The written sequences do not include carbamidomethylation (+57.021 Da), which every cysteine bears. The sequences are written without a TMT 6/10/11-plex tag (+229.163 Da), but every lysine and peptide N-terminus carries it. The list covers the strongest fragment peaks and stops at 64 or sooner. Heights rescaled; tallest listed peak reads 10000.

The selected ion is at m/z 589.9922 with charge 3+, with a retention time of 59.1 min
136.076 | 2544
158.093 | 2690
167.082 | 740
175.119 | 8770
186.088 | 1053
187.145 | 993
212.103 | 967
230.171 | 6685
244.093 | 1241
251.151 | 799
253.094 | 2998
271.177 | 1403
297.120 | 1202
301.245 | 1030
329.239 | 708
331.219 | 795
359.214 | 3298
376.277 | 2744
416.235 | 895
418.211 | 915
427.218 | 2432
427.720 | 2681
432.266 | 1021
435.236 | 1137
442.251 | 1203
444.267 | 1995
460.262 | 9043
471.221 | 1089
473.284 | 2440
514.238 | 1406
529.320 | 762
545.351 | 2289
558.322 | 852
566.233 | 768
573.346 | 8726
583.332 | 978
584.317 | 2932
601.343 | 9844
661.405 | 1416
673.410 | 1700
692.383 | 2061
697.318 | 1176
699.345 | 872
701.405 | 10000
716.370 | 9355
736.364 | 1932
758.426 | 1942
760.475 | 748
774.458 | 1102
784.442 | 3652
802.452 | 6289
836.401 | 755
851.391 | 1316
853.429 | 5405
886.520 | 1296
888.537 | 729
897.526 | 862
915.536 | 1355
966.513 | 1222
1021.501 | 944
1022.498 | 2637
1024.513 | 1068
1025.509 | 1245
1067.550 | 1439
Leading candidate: ETLQTLHDQGQLR
ID confidence: secure
PTMs: only the fixed ones | Intensity explained: 72% | Protein match: Carnosine synthase 1 (Carns1, Q6ZPS2) | Organism: Mus musculus | Neutral mass: 1766.955 Da | Stretches of unproven order: G10-L12
What each peak is: 701.41 (b4), 601.34 (y5), 716.37 (y6), 460.26 (b2), 175.12 (y1), 573.35 (b3), 230.17 (tag ion), 802.45 (b5), 853.43 (y7), 784.44 (b5-H2O), 359.21 (b1), 253.09 (internal HD), 584.32 (b8^2), 158.09 (y1-NH3), 473.28 (y4), 427.22 (y7^2), 545.35 (a3), 673.41 (a4), 271.18 (y2-NH3), 915.54 (b6), 244.09 (internal DQ), 966.51 (y8), 442.25 (b2-H2O), 774.46 (a5), 186.09 (internal QG), 432.27 (a2), 418.21 (y7-H2O^2), 699.35 (y6-NH3), 897.53 (b6-H2O), 251.15 (internal LH), 331.22 (a1), 836.40 (y7-NH3)

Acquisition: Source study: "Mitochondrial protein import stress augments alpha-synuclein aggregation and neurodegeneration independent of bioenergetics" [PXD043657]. In terms of species, the sample is from Mus musculus. Sample conditions: material: spinal cord, Triton X-100 insoluble fraction; extract: 0.5% Triton X-100 insoluble fraction. The protein sample was treated with trypsin for digestion. Instrument: Orbitrap Fusion Lumos.